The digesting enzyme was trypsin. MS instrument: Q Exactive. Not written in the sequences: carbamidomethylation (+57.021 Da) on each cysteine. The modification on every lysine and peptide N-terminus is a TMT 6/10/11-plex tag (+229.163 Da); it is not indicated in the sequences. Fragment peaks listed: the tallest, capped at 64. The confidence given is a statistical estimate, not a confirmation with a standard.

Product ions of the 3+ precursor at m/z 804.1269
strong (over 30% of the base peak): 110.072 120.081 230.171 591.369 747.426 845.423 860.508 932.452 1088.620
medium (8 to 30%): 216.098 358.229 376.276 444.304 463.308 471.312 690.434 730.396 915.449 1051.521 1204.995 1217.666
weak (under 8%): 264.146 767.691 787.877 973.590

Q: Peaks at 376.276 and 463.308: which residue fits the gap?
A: Here the gap is 87.032, a match for serine (S) with its residue mass of 87.032.

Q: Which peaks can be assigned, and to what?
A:
immonium H 110.072
immonium F 120.081
int(QS) 216.098
tag ion 230.171
b1 358.229
y1 376.276
y2 463.308
b2 471.312
y3 591.369
y4 690.434
b4-NH3 730.396
b4 747.426
b5 860.508
b6 973.590
b7 1088.620
b8 1217.666

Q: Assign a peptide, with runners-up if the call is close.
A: QIFEILDEPGHVLVQSK
Estimated confidence: 99%

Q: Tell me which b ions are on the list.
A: b1, b2, b4, b5, b6, b7 and b8.

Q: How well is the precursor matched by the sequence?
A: Calculated m/z: 804.1297; error: -3.5 ppm.

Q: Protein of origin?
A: Bifunctional phosphoribosylaminoimidazole carboxylase/phosphoribosylaminoimidazole succinocarboxamide synthetase isoform X1 (paics, A0AB32TF25), residues 637 to 653.

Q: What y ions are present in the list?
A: y1, y2, y3 and y4.